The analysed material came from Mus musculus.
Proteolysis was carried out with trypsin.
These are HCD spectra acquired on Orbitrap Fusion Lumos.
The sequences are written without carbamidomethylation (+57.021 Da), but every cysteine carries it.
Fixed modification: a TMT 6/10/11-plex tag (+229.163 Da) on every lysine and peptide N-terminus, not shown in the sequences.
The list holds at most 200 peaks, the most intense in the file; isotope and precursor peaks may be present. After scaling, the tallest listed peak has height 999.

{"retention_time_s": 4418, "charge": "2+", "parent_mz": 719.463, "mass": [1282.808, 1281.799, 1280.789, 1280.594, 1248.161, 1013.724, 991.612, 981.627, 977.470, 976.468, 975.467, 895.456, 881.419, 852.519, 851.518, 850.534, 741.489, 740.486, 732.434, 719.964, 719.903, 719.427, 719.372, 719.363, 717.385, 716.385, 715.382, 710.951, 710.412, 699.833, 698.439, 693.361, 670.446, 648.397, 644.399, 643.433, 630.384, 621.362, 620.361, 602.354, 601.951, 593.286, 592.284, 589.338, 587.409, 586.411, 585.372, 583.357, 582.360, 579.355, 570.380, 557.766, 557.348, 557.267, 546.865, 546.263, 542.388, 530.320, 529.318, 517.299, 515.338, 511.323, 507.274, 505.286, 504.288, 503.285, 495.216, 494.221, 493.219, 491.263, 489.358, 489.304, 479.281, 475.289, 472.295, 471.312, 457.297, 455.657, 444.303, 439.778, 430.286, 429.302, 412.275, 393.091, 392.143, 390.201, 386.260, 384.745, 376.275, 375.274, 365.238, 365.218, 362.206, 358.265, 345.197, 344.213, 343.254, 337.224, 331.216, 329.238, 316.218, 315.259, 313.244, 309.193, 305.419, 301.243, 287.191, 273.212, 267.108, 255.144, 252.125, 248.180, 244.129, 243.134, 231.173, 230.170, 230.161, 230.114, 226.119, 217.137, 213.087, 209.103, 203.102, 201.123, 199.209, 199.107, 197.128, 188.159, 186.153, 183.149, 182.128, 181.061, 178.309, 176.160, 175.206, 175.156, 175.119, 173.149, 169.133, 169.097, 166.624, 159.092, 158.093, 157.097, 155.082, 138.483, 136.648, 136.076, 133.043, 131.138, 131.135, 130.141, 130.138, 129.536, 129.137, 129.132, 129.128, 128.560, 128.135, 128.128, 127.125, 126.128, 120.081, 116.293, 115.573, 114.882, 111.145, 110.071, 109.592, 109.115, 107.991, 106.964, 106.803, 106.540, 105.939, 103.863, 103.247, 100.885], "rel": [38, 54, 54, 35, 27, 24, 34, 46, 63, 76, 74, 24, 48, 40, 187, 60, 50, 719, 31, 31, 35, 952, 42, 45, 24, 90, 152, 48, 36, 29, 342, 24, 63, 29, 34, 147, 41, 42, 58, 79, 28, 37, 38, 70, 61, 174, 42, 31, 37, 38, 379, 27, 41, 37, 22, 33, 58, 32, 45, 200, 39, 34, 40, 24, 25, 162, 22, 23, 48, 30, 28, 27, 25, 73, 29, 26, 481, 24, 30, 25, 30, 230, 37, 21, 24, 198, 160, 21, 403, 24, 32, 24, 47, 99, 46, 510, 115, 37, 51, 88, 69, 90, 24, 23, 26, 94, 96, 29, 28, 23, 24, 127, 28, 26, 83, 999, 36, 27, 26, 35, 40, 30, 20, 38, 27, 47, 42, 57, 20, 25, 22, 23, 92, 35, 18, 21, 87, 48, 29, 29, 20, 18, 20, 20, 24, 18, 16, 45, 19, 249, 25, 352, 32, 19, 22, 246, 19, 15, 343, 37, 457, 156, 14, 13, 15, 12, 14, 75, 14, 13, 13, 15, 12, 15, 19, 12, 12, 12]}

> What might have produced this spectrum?
NIIQPGPIK
Est. probability: 0.99

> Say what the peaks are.
cleaved tag = 230.17 | y5 = 740.49 | b1 = 344.21 | b2 = 457.30 | reporter ion = 127.13 | y1 = 376.28 | b3 = 570.38 | reporter ion = 130.14 | reporter ion = 128.14 | b4 = 698.44 | reporter ion = 131.14 | reporter ion = 129.13 | a2 = 429.30 | y6-NH3 = 851.52 | y3 = 586.41 | reporter ion = 126.13 | y4 = 643.43 | y1-H2O = 358.27 | cleaved tag isotope = 231.17 | a1 = 316.22 | a4 = 670.45 | y3 isotope = 587.41 | a3 = 542.39 | y5 isotope = 741.49 | precursor-NH3²⁺ = 710.95 | y7 = 981.63 | y6-NH3 isotope = 852.52 | reporter ion = 128.13 | reporter ion = 130.14 | y2 = 489.36 | QP internal = 226.12 | reporter ion = 131.14 | PGPI internal = 365.22 | PG internal = 155.08 | reporter ion = 129.14 | reporter ion = 129.13

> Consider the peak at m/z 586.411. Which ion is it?
At m/z 586.411: y3, corresponding to the last 3 residues (PIK), charge 1+.